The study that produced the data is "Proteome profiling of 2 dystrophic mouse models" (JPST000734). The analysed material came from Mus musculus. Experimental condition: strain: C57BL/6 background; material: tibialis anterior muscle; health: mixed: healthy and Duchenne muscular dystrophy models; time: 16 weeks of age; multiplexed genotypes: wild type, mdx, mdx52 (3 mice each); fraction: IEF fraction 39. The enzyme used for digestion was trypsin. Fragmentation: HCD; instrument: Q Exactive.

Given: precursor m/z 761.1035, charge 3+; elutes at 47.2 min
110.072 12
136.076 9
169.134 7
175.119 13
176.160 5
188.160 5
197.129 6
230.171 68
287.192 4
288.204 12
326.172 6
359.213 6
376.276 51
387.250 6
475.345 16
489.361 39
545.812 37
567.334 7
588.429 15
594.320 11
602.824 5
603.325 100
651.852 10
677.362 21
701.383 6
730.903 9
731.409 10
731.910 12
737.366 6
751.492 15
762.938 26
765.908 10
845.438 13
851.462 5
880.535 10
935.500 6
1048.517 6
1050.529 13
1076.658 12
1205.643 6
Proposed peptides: {"[TMT6plex]-GK[TMT6plex]ETTDDPVEYVLK[TMT6plex]": "high, 99%"}
Modified residues: a TMT 6/10/11-plex tag on the N-terminus, a TMT 6/10/11-plex tag on K2 and a TMT 6/10/11-plex tag on K14 | Formula: C94[13C]12H172N19[15N]3O32 | Calculated monoisotopic mass: 2280.2822 Da | Precursor mass error: +2.8 ppm | Intensity explained: 67% | Bond coverage: 10 of 13 | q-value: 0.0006 | Protein match: Hydroxylysine kinase (Hykk, Q5U5V2) | Protein's organism: Mus musculus | Residues the ladder does not order: K2-E3, T4-D6
Peak identities:
136.076 immonium Y
169.134 int. PV-CO
197.129 int. PV
230.171 whole tag
287.192 b1
326.172 int. PVE
376.276 y1
387.250 b3 2+
489.361 y2
545.812 b6 2+
588.429 y3
594.320 b7-H2O 2+
603.325 b7 2+
651.852 b8 2+
701.383 b9 2+
751.492 y4
765.908 b10 2+
880.535 y5
1076.658 y7
1205.643 b7